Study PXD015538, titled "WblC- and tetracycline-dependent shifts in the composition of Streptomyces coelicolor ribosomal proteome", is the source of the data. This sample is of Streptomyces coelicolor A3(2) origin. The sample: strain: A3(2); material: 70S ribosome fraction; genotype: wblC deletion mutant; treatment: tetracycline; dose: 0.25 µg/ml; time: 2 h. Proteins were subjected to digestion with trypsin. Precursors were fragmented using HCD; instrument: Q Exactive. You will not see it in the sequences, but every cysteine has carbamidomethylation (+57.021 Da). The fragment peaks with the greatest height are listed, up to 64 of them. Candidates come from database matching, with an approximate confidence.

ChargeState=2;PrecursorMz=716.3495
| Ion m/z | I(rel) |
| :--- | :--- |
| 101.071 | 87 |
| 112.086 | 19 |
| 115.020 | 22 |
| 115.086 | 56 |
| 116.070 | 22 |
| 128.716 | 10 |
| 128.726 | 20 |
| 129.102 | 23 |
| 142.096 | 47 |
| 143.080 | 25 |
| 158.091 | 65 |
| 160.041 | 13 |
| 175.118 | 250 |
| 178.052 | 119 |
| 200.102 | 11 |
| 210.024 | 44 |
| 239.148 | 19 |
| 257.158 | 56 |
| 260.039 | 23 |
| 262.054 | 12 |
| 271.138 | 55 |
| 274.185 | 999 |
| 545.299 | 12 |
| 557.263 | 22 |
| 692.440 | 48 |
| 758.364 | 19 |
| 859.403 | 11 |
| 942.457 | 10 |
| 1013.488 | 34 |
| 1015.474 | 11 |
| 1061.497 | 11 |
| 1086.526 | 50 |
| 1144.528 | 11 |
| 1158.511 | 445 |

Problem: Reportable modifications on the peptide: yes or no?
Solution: Nope.

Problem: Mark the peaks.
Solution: 101.071 = immonium Q; 112.086 = immonium R-NH3; 115.086 = a2; 143.080 = b2; 158.091 = y1-NH3; 175.118 = y1; 200.102 = int(AQ); 257.158 = y2-NH3; 271.138 = b3; 274.185 = y2; 545.299 = y5; 942.457 = y8-NH3; 1013.488 = y9-NH3; 1144.528 = y10-NH3; 1158.511 = b11

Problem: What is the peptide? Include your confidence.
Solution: AAQMAEREGVDVR
Probability: 0.99

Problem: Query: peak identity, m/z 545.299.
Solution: The peak at m/z 545.299 is y5: the last 5 residues (GVDVR), charge 1+.

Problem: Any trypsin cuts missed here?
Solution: 1 left uncut: after R7.

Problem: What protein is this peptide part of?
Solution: Translation initiation factor IF-2 (infB, Q8CJQ8), residues 898 to 910.

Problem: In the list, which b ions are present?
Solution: b2, b3 and b11.